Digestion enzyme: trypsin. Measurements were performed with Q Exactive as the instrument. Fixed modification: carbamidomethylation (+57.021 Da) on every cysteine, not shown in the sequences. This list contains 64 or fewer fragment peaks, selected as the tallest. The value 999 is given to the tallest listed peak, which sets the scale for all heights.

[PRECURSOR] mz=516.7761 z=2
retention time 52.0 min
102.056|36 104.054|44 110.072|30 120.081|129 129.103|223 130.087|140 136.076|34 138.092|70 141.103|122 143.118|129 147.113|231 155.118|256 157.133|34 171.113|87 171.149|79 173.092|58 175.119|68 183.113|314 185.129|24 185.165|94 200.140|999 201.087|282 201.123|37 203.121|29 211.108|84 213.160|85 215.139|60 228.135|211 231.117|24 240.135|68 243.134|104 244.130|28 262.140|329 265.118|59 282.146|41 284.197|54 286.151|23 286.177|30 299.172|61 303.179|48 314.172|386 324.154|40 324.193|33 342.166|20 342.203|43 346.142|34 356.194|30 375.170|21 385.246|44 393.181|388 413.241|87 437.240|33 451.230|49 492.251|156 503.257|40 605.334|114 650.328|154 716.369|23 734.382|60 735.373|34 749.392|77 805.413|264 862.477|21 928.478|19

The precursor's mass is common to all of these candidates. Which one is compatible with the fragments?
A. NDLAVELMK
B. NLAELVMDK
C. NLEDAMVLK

Answer: B (NLAELVMDK). Ion types: b and y; matched: 1 for A, 9 for B and 3 for C.

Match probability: 99%
Fragment matches:
a2 200.140
y3 393.181
int(LAE) 314.172
y2 262.140
int(AE) 201.087
y7 805.413
y1 147.113
y1-18 129.103
b2 228.135
y4 492.251
y1-17 130.087
y5 605.334
int(EL) 243.134
int(LV-28) 185.165
int(AELV) 413.241
int(LV) 213.160
b2-17 211.108
b3 299.172
int(EL-28) 215.139
y6 734.382
int(AE-28) 173.092
imm(M) 104.054
int(ELV) 342.203
b3-17 282.146
imm(E) 102.056
int(LA-28) 157.133
int(VMD) 346.142
int(ELV-18) 324.193
int(VM-28) 203.121
y2-18 244.130
int(LA) 185.129
int(VM) 231.117
y6-18 716.369
y3-18 375.170
Probable co-eluting peptide: GILVFAEQR [z=2] - b2 171.113, y1 175.119, b3 284.197, y2 303.179, y4 503.257, y5 650.328, y6 749.392, y7 862.477